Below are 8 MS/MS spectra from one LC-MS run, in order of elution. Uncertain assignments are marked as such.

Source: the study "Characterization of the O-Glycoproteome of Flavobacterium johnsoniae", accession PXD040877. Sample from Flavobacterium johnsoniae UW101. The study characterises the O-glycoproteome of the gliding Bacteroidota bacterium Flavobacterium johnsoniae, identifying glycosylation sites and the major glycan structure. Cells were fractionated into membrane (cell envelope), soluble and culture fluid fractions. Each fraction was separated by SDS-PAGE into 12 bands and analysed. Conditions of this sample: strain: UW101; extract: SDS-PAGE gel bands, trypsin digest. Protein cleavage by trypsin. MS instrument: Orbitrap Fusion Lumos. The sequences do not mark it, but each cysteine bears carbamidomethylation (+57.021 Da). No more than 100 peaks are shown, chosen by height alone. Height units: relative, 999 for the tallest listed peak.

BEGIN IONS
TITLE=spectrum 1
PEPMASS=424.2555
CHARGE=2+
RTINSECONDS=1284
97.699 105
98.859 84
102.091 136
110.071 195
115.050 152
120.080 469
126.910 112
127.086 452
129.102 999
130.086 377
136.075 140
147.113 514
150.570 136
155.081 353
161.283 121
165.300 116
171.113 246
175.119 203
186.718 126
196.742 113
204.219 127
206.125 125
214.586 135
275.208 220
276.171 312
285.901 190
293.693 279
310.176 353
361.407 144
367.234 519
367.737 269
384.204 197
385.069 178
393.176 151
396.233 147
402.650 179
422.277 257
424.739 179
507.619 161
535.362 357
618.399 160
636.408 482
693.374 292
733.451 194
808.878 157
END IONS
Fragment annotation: y1 +K (147.11) | y2 +K (275.21) | y3 +F (422.28) | y4 +L (535.36) | y5 +T (636.41) | y6 +P (733.45) | y6^2+ (367.23) | b2 +GG (115.05) | y1-H2O (129.10) | y1-NH3 (130.09) | y5-H2O (618.40) | imm(F) (120.08) | y6^2+ iso1 (367.74)
Proposed peptide: GGPTLFKK (confidence 0.99)

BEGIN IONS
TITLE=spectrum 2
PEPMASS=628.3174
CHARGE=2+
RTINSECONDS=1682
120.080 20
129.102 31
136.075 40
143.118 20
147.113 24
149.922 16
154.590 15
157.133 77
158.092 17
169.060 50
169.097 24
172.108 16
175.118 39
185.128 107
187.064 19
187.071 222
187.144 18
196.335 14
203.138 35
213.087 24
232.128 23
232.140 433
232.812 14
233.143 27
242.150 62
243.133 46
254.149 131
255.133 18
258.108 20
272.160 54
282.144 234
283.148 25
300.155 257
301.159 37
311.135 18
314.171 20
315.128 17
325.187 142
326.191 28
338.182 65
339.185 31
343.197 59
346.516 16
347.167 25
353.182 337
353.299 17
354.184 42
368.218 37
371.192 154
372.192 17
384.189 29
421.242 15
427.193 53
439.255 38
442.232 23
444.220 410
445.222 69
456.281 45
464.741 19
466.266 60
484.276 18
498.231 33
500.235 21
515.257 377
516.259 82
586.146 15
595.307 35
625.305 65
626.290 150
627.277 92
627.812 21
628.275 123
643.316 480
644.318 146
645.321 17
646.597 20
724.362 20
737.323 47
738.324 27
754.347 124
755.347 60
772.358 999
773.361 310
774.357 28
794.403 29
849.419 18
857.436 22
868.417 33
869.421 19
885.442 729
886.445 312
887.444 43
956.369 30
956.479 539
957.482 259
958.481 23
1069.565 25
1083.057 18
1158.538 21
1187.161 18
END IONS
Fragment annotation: y1 +R (175.12) | y2 +G (232.14) | y3 +D (347.17) | y4 +P (444.22) | y5 +A (515.26) | y6 +Q (643.32) | y7 +E (772.36) | y8 +L (885.44) | y9 +A (956.48) | y10 +L (1069.57) | b2 +EG (187.07) | b3 +L (300.16) | b4 +A (371.19) | b5 +L (484.28) | y1-NH3 (158.09) | y4-NH3 (427.19) | y5-NH3 (498.23) | y6-H2O (625.31) | y6-NH3 (626.29) | y7-H2O (754.35) | y8-NH3 (868.42) | b2-H2O (169.06) | b3-H2O (282.14) | b4-H2O (353.18) | b5-H2O (466.27) | b6-H2O (595.31) | b8-H2O (794.40) | a3 (272.16) | a4 (343.20) | a5 (456.28) | internal LA-CO (157.13) | internal AP (169.10) | internal LA (185.13) | internal PD (213.09) | internal GLA (242.15) | internal LE (243.13) | internal EQ (258.11) | internal ALE (314.17) | internal ALEQ (442.23) | y2 iso1 (233.14) | b3-H2O iso1 (283.15) | b3 iso1 (301.16) | b4-H2O iso1 (354.18) | b4 iso1 (372.19) | y4 iso1 (445.22) | y5 iso1 (516.26) | y6 iso1 (644.32) | y6 iso2 (645.32) | y7-H2O iso1 (755.35) | y7 iso1 (773.36) | y8-NH3 iso1 (869.42) | y8 iso1 (886.45) | y8 iso2 (887.44) | y9 iso1 (957.48) | y9 iso2 (958.48)
Proposed peptide: EGLALEQAPDGR (confidence 0.99)

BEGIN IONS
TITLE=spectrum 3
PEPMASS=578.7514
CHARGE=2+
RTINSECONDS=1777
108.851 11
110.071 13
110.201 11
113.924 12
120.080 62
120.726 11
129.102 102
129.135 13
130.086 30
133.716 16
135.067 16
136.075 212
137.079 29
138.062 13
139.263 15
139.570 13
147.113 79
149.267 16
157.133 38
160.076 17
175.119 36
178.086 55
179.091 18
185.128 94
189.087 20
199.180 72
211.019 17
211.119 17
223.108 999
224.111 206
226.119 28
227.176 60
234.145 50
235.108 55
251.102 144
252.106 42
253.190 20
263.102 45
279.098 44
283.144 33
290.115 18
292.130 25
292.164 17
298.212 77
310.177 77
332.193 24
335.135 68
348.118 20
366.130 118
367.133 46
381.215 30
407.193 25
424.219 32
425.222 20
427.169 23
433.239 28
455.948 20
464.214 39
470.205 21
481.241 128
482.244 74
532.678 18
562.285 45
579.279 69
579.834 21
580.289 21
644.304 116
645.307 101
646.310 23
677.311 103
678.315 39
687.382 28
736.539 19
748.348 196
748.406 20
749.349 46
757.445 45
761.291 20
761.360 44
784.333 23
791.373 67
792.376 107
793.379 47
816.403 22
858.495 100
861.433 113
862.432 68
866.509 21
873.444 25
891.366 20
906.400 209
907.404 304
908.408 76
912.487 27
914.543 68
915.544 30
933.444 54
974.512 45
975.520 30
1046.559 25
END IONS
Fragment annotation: y1 +K (147.11) | y2 +Y (310.18) | y3 +N (424.22) | y4 +G (481.24) | y5 +Y (644.30) | y6 +F (791.37) | y7 +D (906.40) | b2 +SY (251.10) | b3 +D (366.13) | y1-H2O (129.10) | y1-NH3 (130.09) | y2-H2O (292.16) | y3-NH3 (407.19) | y4-NH3 (464.21) | b3-H2O (348.12) | a2 (223.11) | internal DF-CO (235.11) | internal DF (263.10) | internal YD (279.10) | internal YGN (335.14) | imm(F) (120.08) | imm(Y) (136.08) | imm(Y) iso1 (137.08) | a2 iso1 (224.11) | b2 iso1 (252.11) | b3 iso1 (367.13) | y4 iso1 (482.24)
Proposed peptide: SYDFYGNYK (confidence 0.99)

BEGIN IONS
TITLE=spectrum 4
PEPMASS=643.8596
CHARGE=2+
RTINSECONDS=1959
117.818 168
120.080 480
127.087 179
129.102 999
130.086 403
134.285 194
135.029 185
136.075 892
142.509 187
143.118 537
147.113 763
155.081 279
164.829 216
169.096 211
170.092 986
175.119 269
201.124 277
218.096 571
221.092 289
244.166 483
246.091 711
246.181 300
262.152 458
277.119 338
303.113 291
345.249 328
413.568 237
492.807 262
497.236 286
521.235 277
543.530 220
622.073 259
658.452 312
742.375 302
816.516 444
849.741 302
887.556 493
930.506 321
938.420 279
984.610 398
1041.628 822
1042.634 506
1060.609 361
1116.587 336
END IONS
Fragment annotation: y1 +K (147.11) | y2 +V (246.18) | y3 +V (345.25) | y6 +TLV (658.45) | y8 +GT (816.52) | y9 +A (887.56) | y10 +P (984.61) | y10^2+ (492.81) | y11 +G (1041.63) | b2 +NM (246.09) | b3 +G (303.11) | y1-H2O (129.10) | y1-NH3 (130.09) | a2 (218.10) | y11 iso1 (1042.63)
Proposed peptide: NMGPAGTTLVVVK (confidence 0.99)

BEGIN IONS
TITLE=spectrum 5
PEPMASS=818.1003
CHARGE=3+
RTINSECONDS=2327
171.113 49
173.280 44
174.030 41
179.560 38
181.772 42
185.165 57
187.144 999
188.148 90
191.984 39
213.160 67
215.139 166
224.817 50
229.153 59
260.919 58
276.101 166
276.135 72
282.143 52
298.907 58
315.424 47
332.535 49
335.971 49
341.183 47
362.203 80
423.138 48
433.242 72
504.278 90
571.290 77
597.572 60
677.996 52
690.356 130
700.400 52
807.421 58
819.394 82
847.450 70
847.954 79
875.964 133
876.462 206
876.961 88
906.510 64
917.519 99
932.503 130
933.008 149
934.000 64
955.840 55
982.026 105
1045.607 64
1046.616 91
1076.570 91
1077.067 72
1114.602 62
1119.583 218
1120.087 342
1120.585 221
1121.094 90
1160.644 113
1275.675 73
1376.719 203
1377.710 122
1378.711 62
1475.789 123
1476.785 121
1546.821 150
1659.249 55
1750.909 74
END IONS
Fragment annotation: y4 (362.20) | y5 +A (433.24) | y6 +A (504.28) | y7 +W (690.36) | y9 +KV (917.52) | y10 +K (1045.61) | y11 +D (1160.64) | y12 +D (1275.68) | y13 +T (1376.72) | y14 +V (1475.79) | y15 +A (1546.82) | y16^2+ +F (847.45) | y17 +G (1750.91) | y17^2+ (875.96) | y18^2+ +L (932.50) | y19^2+ +V (982.03) | y22^2+ +SGM (1119.58) | b2 +TI (215.14) | b11 (1076.57) | b4-H2O (341.18) | b6-H2O (571.29) | a2 (187.14) | internal LG (171.11) | internal VL-CO (185.17) | internal VL (213.16) | internal SGM (276.10) | internal GFA (276.14) | a2 iso1 (188.15) | y16^2+ iso1 (847.95) | y17^2+ iso1 (876.46) | y17^2+ iso2 (876.96) | y18^2+ iso1 (933.01) | y22^2+ iso1 (1120.09) | y22^2+ iso2 (1120.59) | y22^2+ iso3 (1121.09) | y14 iso1 (1476.79)
Proposed peptide: TISGMVLGFAVTDDKKVWAAGGTK (confidence 0.99)

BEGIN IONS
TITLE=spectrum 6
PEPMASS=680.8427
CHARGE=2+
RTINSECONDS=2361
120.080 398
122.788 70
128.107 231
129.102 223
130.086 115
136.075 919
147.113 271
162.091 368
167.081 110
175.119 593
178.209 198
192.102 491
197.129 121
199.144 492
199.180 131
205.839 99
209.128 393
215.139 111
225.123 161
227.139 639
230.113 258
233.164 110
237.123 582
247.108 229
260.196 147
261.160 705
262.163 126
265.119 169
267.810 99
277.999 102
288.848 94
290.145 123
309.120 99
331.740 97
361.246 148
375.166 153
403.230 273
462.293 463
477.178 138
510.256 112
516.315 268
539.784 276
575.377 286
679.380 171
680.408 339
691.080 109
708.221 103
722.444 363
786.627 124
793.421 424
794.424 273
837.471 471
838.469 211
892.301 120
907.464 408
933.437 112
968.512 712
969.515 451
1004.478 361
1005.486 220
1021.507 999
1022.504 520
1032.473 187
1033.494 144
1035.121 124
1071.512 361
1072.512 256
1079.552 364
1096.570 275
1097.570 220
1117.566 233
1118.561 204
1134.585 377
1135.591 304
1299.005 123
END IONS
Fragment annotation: y1 +K (147.11) | y2 +I (260.20) | y3 +T (361.25) | y4 +T (462.29) | y5 +L (575.38) | y6 +F (722.44) | y7 +D (837.47) | y8 +M (968.51) | y9 +Q (1096.57) | b2 +YT (265.12) | y1-H2O (129.10) | y1-NH3 (130.09) | y9-NH3 (1079.55) | y9-H2O^2+ (539.78) | b2-H2O (247.11) | b3-H2O (375.17) | a2 (237.12) | imm(F) (120.08) | imm(Y) (136.08) | y7 iso1 (838.47) | y8 iso1 (969.52) | y9 iso1 (1097.57)
Proposed peptide: YTQMDFLTTIK (confidence 0.99)

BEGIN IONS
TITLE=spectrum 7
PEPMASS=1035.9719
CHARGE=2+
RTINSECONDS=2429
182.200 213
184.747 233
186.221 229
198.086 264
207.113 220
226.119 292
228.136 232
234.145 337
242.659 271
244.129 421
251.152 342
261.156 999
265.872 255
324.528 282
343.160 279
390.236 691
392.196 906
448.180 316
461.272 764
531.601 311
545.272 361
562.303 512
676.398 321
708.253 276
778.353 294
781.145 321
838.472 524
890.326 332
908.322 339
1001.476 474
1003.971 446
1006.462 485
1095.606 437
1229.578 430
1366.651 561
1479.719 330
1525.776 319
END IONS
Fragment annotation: y2 +NK (261.16) | y3 +M (392.20) | y5 +GL (562.30) | y8 +YFE (1001.48) | y10 +LD (1229.58) | y11 +H (1366.65) | y12 +L (1479.72) | y2-NH3 (244.13) | y5-NH3 (545.27) | b8-CH4SO (778.35) | b10-CH4SO (1006.46) | p-CH4SO^2+ (1003.97)
Proposed peptide: SDGANM[Oxidation]LHLDYFEGLMNK (confidence 0.90)
Another precursor seems to contribute: VNETTWELTGTYTIAGVSK, charge 2, m/z 1035.52; its peaks: y2 (234.15) | b3 (343.16) | y4 (390.24) | y5 (461.27) | y8 (838.47)

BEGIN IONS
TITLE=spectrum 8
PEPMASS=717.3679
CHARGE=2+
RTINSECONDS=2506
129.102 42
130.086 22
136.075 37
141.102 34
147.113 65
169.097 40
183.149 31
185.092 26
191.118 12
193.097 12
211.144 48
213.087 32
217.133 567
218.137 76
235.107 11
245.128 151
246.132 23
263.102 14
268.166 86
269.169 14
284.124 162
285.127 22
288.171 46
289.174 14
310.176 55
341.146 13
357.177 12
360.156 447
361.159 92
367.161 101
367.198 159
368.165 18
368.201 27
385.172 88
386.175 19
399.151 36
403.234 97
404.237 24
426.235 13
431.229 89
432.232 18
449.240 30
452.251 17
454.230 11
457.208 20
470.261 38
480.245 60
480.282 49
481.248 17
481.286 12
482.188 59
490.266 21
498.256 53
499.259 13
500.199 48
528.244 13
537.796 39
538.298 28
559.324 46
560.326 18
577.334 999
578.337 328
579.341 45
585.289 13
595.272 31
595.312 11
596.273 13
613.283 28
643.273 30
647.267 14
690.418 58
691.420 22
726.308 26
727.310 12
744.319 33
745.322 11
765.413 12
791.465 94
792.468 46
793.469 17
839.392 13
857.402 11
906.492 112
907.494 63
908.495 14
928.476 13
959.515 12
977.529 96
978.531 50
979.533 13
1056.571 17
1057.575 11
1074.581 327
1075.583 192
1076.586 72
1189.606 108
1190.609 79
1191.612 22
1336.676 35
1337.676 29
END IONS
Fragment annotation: y4 (577.33) | y8 (1074.58) | y8^2+ (537.80) | y9 +D (1189.61) | y9^2+ (595.31) | b2 +IM (245.13) | b3 +D (360.16) | b7 (857.40) | y4-H2O (559.32) | b7-H2O (839.39) | a2 (217.13) | internal DF-CO (235.11) | internal DF (263.10) | a2 iso1 (218.14) | b2 iso1 (246.13) | b3 iso1 (361.16) | y8^2+ iso1 (538.30) | y4-H2O iso1 (560.33) | y4 iso1 (578.34) | y4 iso2 (579.34) | y8 iso1 (1075.58) | y8 iso2 (1076.59) | y9 iso1 (1190.61) | y9 iso2 (1191.61)
Proposed peptide: IMDFVHNHKHR (confidence 0.25)